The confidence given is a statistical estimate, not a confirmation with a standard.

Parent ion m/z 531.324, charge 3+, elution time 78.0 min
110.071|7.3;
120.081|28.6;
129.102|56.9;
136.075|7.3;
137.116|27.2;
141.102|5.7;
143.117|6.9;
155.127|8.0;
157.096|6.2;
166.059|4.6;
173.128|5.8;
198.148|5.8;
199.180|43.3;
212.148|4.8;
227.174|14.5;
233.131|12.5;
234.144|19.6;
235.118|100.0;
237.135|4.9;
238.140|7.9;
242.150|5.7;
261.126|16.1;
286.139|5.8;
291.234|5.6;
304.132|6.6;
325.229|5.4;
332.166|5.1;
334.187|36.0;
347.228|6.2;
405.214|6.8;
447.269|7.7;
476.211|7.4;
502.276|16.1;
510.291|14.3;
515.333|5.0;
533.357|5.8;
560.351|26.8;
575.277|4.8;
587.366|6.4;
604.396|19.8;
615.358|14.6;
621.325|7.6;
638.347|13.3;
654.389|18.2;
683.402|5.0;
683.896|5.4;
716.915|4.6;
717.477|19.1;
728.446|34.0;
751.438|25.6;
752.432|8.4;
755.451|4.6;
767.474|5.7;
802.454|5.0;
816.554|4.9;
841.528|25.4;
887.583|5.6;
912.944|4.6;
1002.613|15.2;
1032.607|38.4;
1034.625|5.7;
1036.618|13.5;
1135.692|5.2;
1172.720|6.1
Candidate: ILPHVPAILQYLSK
Match probability: 99%
Not ruled out: -
Mods: none; Protein match: Small subunit processome component 20 homolog (UTP20, O75691); Organism: Homo sapiens; Neutral mass: 1590.950 Da
Interpreted peaks:
y2 234.144
y3 347.228
y4 510.291
y5 638.347
y6 751.438
y9 1032.607
y12(2+) 683.402
b2 227.174
b5 560.351
b7 728.446
b8 841.528
y1-H2O 129.102
y5-NH3 621.325
a2 199.180
internal-PHV 334.187
internal-LQY 405.214
internal-LPHV 447.269
internal-PHVPA 502.276
internal-PHVPAI 615.358
Imm-H 110.071
Imm-Y 136.075

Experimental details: The sample derives from Homo sapiens. Recorded for this sample: extract: diGly (K-epsilon-GG) ubiquitin remnant enrichment; method: triplex SILAC (light/medium/heavy), basic reversed-phase fractionation, Q Exactive; silac mix: light lenalidomide 1 uM, medium lenalidomide 0.1 uM, heavy DMSO; fraction: 8. The experiment used HCD for fragmentation.